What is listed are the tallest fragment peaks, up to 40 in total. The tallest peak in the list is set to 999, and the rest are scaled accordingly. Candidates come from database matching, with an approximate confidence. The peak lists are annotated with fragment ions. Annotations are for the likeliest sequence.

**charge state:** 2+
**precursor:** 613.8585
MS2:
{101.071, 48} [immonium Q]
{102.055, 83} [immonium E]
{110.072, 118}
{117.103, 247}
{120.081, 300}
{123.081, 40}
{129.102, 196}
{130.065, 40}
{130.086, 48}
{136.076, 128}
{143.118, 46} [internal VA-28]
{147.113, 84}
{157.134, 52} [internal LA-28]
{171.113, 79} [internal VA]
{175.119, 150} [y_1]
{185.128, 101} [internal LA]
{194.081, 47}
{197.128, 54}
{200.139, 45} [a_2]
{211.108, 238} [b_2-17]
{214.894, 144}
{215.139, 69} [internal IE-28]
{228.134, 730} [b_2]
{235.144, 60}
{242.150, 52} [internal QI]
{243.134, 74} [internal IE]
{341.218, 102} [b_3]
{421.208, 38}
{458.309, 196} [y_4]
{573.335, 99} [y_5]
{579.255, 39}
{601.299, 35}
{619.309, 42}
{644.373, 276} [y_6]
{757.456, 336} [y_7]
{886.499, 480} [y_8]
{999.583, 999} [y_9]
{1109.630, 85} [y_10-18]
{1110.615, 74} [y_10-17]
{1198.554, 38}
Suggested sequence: VQIELADLVAR - near certain, 99%
Precursor mass error: -0.5 ppm; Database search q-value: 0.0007; Order not shown by the fragments: V1-Q2, L8-A10

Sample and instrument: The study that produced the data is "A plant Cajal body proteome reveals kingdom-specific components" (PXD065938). Source species: Nicotiana benthamiana. Sample details: material: leaf; extract: streptavidin-enriched biotinylated proteins; treatment: biotin labelling; method: Q Exactive HF, top7; pooled peak list. The digesting enzyme was trypsin. The software merged each recognised isotope cluster into one peak at charge 1.